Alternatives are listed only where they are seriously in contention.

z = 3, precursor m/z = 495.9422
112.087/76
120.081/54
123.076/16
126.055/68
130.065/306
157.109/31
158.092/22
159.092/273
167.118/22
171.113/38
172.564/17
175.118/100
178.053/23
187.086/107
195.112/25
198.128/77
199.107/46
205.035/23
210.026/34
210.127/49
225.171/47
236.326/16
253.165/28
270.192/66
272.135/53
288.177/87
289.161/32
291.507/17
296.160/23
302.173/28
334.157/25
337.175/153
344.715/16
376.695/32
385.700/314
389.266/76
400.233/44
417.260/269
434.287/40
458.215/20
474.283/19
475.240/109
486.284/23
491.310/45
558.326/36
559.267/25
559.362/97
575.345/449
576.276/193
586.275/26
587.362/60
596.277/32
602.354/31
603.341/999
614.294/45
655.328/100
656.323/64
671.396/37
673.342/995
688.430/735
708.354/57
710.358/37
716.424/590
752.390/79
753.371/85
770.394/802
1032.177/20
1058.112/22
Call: RIFWIPPTWNR
Est. probability: 99%
Not ruled out: none in contention
Modified residues: none
Calculated mass: 1484.8041 Da
Mass error: +0.5 ppm
Intensity explained: 80%
Backbone bonds with an ion: 8 of 10
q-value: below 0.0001
Observed mass: 1484.805 Da
Residues the ladder does not order: R1-I2, P7-T8
Peak identities: y(1) +R 175.118; y(2) +N 289.161; y(3) +W 475.240; y(5) +PT 673.342; y(5)²⁺ 337.175; y(6) +P 770.394; y(6)²⁺ 385.700; b(2) +RI 270.192; b(3) +F 417.260; b(4) +W 603.341; b(4)²⁺ 302.173; b(5) +I 716.424; y(1)-H2O 157.109; y(1)-NH3 158.092; y(2)-NH3 272.135; y(3)-NH3 458.215; y(4)-NH3 559.267; y(5)-H2O 655.328; y(6)-H2O 752.390; y(6)-NH3 753.371; y(6)-H2O²⁺ 376.695; b(2)-NH3 253.165; b(3)-NH3 400.233; a(3) 389.266; a(4) 575.345; a(5) 688.430; int(PP-CO) 167.118; int(PT-CO) 171.113; int(PP) 195.112; int(PT) 199.107; int(PPT) 296.160; int(FW) 334.157; int(PPTWN) 596.277; immonium R-NH3 112.087; immonium F 120.081; immonium W 159.092

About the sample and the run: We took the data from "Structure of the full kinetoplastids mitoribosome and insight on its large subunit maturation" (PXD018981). The study covers Leishmania tarentolae and Trypanosoma cruzi cruzi. Proteins were cut into peptides with trypsin. Spectrometer: Q Exactive.